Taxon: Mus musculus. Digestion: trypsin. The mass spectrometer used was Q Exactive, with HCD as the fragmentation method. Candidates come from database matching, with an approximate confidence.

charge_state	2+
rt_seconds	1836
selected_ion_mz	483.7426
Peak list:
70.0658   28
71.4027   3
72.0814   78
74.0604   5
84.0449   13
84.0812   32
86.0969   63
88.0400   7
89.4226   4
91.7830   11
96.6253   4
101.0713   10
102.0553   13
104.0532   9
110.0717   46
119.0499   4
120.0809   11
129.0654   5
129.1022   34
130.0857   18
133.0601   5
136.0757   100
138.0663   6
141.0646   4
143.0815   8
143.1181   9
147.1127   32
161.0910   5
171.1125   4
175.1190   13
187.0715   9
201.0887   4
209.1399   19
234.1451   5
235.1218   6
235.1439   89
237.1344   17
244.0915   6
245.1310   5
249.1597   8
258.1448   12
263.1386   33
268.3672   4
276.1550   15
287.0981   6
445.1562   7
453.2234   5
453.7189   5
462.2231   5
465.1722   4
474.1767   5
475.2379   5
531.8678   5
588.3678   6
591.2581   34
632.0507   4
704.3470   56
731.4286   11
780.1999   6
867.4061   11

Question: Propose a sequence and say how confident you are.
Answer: VYIGEEEK - 99%

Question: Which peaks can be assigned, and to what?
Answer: 147.11 y1, 276.16 y2, 591.26 y5, 704.35 y6, 867.41 y7, 263.14 b2, 129.10 y1-H2O, 130.09 y1-NH3, 258.14 y2-H2O, 245.13 b2-H2O, 235.14 a2, 143.12 int IG-CO, 171.11 int IG, 187.07 int GE, 445.16 int GEEE, 72.08 Imm-V, 84.04 Imm-E-H2O, 84.08 Imm-K-NH3, 86.10 Imm-L/I, 102.06 Imm-E, 136.08 Imm-Y

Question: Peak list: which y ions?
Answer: y1, y2, y5, y6 and y7.

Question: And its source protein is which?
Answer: Phosphatidylinositol 5-phosphate 4-kinase type-2 gamma (Pip4k2c, Q91XU3), residues 252 to 259.